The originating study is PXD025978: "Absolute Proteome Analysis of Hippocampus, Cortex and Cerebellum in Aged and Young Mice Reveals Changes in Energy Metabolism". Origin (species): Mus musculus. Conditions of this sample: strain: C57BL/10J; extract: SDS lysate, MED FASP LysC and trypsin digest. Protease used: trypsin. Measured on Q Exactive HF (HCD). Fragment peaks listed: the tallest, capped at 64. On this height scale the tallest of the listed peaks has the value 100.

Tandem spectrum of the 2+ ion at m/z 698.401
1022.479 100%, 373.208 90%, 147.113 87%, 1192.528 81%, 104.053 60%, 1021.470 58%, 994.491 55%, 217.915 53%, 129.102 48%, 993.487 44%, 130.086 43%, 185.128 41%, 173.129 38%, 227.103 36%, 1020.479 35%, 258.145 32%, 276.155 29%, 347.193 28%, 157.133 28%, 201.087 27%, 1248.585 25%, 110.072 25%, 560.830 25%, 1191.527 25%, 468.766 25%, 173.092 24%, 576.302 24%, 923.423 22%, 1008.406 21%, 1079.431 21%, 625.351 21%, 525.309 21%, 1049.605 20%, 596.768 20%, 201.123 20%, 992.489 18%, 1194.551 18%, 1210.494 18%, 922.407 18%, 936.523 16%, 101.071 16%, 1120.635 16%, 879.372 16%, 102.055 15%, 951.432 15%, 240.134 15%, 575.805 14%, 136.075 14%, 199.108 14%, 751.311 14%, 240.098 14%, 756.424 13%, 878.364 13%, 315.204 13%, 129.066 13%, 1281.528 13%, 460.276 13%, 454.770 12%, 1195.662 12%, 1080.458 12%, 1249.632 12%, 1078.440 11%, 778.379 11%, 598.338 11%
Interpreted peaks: Imm-E 102.055, Imm-H 110.072, y1-H2O 129.102, y1-NH3 130.086, y1 147.113, a2 173.129, b2 201.123, y2-H2O 258.145, y2 276.155, y3 347.193, y4 460.276, b8++ 468.766, b9++ 525.309, b10++ 560.830, y10++ 598.338, b11++ 625.351, b8 936.523, b9 1049.605, b10 1120.635, y10 1195.662
Leading candidate: SIETLRVHLAEK [fairly confident]
Modified residues: none
Calculated mass: 1394.7882 Da
Share of listed intensity explained: 31%
Bonds covered: 5 of 11
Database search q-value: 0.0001